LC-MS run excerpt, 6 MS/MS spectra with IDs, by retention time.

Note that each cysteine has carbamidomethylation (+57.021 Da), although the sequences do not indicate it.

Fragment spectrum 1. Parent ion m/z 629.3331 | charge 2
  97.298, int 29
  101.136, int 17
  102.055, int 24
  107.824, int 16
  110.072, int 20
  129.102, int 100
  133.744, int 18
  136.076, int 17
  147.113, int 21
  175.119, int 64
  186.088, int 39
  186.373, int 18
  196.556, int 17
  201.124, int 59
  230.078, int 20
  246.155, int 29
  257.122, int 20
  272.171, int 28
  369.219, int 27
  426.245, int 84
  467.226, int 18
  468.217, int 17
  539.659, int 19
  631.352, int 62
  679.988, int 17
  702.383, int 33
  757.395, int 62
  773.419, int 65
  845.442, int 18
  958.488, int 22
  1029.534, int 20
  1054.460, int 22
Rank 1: EVANAAASAGAVAR - very high
Source protein: CNH domain-containing protein (TGGT1_315530, S7VV57)
Location: 492-505
Annotation: {"a1": 102.055, "y1": 175.119, "a2": 201.124, "y2": 246.155, "ANA internal": 257.122, "b5-H2O": 467.226, "b5-NH3": 468.217, "y7": 631.352, "y8": 702.383, "y9": 773.419, "y11": 958.488, "y12": 1029.534}

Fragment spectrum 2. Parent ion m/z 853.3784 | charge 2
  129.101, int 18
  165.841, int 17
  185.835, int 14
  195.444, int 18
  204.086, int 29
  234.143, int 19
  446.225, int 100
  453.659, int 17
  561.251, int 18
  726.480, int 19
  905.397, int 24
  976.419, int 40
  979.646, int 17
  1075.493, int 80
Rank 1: DASSNGVVAASADDPDSK - high
Source protein: Arginine decarboxylase (TGGT1_280700, S7UTQ6)
Location: 1173-1190
Annotation: {"y1-H2O": 129.101, "y2": 234.143, "y4": 446.225, "y5": 561.251, "y9": 905.397, "y10": 976.419, "y11": 1075.493}

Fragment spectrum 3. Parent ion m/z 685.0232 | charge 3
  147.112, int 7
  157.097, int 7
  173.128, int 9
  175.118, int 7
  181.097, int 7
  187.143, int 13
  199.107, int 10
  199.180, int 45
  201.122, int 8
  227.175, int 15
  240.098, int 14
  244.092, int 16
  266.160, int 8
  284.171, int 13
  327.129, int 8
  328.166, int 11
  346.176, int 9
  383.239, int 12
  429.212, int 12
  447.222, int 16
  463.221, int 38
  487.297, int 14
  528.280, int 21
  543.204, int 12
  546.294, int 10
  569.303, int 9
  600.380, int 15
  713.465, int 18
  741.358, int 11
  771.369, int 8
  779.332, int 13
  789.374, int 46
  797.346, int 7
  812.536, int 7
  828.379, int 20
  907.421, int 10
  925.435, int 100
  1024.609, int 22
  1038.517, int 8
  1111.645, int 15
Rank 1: ILPTFTVQDIPSGDADVHK - very high
Source protein: Transmembrane protein (TGGT1_258870A, S7UYU8)
Location: 258-276
Annotation: {"y1": 147.112, "TV-CO internal": 173.128, "PT-H2O internal": 181.097, "PT internal": 199.107, "a2": 199.180, "TV internal": 201.122, "b2": 227.175, "QD internal": 244.092, "y2-H2O": 266.160, "y2": 284.171, "PTF-H2O internal": 328.166, "PTF internal": 346.176, "y3": 383.239, "PTFT internal": 447.222, "y9++": 463.221, "PSGDAD internal": 543.204, "PTFTV internal": 546.294, "y5": 569.303, "y8": 828.379, "y9-H2O": 907.421, "y9": 925.435, "y10": 1038.517}

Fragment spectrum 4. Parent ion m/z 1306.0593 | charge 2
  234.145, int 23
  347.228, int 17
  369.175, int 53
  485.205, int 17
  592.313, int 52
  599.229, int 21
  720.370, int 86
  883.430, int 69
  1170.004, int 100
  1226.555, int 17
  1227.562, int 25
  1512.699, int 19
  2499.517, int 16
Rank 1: DGTPGVDDDNNGEVDDIYGANMLSK - high
Source protein: subtilisin (TGGT1_204050, S7UVC6)
Location: 281-305
Annotation: {"y2": 234.145, "y3": 347.228, "PGVD internal": 369.175, "y5": 592.313, "PGVDDD internal": 599.229, "y7": 720.370, "y8": 883.430, "y11": 1226.555, "y11 isotope": 1227.562}

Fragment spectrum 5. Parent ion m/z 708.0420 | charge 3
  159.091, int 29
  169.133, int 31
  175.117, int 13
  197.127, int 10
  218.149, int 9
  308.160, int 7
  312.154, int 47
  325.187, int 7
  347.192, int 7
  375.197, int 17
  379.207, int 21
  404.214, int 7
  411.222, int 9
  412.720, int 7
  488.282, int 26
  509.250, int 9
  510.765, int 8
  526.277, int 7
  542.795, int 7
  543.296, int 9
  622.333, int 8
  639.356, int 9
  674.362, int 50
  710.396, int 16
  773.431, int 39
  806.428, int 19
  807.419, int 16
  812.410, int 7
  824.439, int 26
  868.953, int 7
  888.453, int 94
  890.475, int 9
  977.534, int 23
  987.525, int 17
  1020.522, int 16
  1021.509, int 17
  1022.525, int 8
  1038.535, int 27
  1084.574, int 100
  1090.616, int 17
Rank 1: QIHFLANVDPVDVWLAER - very high
Source protein: Glucose-6-phosphate isomerase (TGGT1_283780, S7W2U8)
Location: 281-298
Annotation: {"imm(W)": 159.091, "PV-CO internal": 169.133, "y1": 175.117, "PV internal": 197.127, "VDP internal": 312.154, "b6-NH3++": 347.192, "y3": 375.197, "b3": 379.207, "b7-NH3++": 404.214, "VDPV internal": 411.222, "b7++": 412.720, "y4": 488.282, "b4-NH3": 509.250, "b9-H2O++": 510.765, "b4": 526.277, "y9++": 542.795, "y9++ isotope": 543.296, "b5-NH3": 622.333, "b5": 639.356, "y5": 674.362, "b6": 710.396, "y6": 773.431, "b7-H2O": 806.428, "b7-NH3": 807.419, "b7": 824.439, "y7": 888.453, "y8": 987.525, "b9-H2O": 1020.522, "b9-NH3": 1021.509, "b9": 1038.535, "y9": 1084.574}

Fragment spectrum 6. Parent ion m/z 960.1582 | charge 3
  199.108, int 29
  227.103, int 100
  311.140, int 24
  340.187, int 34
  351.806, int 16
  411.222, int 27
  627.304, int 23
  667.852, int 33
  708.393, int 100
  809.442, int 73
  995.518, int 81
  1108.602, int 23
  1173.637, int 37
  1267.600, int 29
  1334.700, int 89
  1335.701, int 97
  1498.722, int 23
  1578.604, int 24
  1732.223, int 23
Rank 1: ALFDALSQTYGYLTPELWTPTVYTK - high
Source protein: Small ribosomal subunit protein uS5 (TGGT1_305520, A0A125YUG2)
Location: 221-245
Annotation: {"TP internal": 199.108, "PE internal": 227.103, "PEL internal": 340.187, "y3": 411.222, "y11++": 667.852, "y6": 708.393, "y7": 809.442, "y8": 995.518, "y9": 1108.602, "y11": 1334.700, "y11 isotope": 1335.701}

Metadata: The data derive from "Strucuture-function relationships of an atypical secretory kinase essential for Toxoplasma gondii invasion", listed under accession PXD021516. Material from Toxoplasma gondii GT1 was analysed. Toxoplasma gondii tachyzoites with the rhoptry kinase RON13 knocked down were compared with parental parasites. RON4 was immunoprecipitated and analysed by mass spectrometry to study the RON complex. The study aims to show how RON13 affects phosphorylation and invasion. RON4 immunoprecipitate run into SDS-PAGE gel, in-gel trypsin digestion, nanoLC (Easy nLC 1000, C18) on Q Exactive Plus Orbitrap. enzyme=trypsin. The peptides were measured on Q Exactive Plus.